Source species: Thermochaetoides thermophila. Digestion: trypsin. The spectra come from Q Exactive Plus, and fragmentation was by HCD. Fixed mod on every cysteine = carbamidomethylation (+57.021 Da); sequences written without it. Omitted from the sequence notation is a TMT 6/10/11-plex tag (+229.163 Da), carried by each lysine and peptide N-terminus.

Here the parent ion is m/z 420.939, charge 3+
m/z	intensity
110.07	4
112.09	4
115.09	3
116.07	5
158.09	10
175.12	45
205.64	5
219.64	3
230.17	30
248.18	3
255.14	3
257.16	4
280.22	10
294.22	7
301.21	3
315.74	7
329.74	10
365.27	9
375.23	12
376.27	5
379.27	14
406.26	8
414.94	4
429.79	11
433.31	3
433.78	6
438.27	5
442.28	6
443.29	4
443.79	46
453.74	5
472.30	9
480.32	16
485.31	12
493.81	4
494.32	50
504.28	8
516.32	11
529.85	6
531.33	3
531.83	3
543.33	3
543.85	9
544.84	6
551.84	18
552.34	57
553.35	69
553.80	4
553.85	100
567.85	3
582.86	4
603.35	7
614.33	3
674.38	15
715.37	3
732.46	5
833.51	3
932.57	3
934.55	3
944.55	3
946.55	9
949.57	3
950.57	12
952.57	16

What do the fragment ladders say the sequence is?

From precursor m/z 420.939 and charge 3+, the neutral mass comes to 1259.795 Da.

From a start of water plus a proton (19.018), the y ions read from the C-terminal end:
y1 175.12: +156.10 = R
y3 375.23: +200.11 = a gap that fits L/I + S, or T + V (order open)
y4 504.28: +129.05 = E
y5 603.35: +99.07 = V
y6 674.38: +71.03 = A
From the last y ion up to MH+: 586.42 = K(+229.16) with the terminal +229.16

That gives KAVE(200.11 Da)R; these steps do not settle the rest.

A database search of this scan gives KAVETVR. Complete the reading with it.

The gap of 200.11 is TV, calculated 200.116.
Its calculated mass is 1259.797 Da, and the precursor gives 1259.795.

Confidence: high
Annotation:
- y1, 175.12
- y3, 375.23
- y4, 504.28
- y5, 603.35
- y6, 674.38
- b1(2+), 294.22
- b2(2+), 329.74
- b3(2+), 379.27
- b4(2+), 443.79
- b5(2+), 494.32
- b6(2+), 543.85
- y1-NH3, 158.09
- y2-NH3, 257.16
- b5-H2O(2+), 485.31
- prec-H2O(3+), 414.94
- immonium R-NH3, 112.09
- cleaved tag, 230.17